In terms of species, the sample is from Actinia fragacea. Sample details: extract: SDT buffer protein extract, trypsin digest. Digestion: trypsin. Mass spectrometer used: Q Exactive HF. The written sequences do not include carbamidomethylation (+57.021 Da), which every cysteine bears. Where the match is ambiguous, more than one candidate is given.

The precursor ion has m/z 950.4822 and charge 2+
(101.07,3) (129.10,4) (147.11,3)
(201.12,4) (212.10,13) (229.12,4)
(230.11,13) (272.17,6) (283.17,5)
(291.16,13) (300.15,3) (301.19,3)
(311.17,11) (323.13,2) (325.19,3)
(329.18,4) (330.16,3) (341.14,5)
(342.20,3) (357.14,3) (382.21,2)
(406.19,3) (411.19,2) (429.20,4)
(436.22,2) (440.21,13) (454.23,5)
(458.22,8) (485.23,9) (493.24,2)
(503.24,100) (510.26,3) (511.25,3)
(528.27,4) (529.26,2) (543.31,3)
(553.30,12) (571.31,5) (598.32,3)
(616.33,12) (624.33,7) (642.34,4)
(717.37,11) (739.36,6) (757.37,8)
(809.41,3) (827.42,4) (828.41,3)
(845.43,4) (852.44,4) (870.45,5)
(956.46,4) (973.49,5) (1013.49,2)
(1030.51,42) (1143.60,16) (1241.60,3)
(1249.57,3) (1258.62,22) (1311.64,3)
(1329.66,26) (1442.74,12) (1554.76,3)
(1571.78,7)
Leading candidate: GATVELADIGQQTLPDGSK
Confidence in the match: 99%
Alternatives: none
Modifications: none; Elemental formula: C80H134N22O31; Theoretical neutral mass: 1898.9585 Da; Intensity explained: 90%; Cleavages seen: 15 of 18; Order not fixed by the main ion series: G1-T3, G17-S18
What each peak is: y5 at 503.24, y10 at 1030.51, y13 at 1329.66, y12 at 1258.62, y11 at 1143.60, y3 at 291.16, b5-H2O at 440.21, b3-H2O at 212.10, b3 at 230.11, y14 at 1442.74, b6-H2O at 553.30, y6 at 616.33, y7 at 717.37, b4-H2O at 311.17, y5-H2O at 485.23, b8 at 757.37, b5 at 458.22, y15 at 1571.78, b7-H2O at 624.33, b8-H2O at 739.36, b9 at 870.45, b6 at 571.31, y9 at 973.49, y9-NH3 at 956.46, y1-H2O at 129.10, b7 at 642.34, b9-H2O at 852.44, y8 at 845.43, b4 at 329.18, int(TV) at 201.12, y8-H2O at 827.42, int(VE) at 229.12, int(ELAD) at 429.20, y8-NH3 at 828.41, y6-H2O at 598.32, y4 at 406.19, y12-NH3 at 1241.60, int(VEL) at 342.20, int(LAD) at 300.15, y1 at 147.11, a2 at 101.07, y15-NH3 at 1554.76, y13-H2O at 1311.64, a4 at 301.19, int(TVE) at 330.16, int(PDGS) at 357.14, a6 at 543.31, y10-NH3 at 1013.49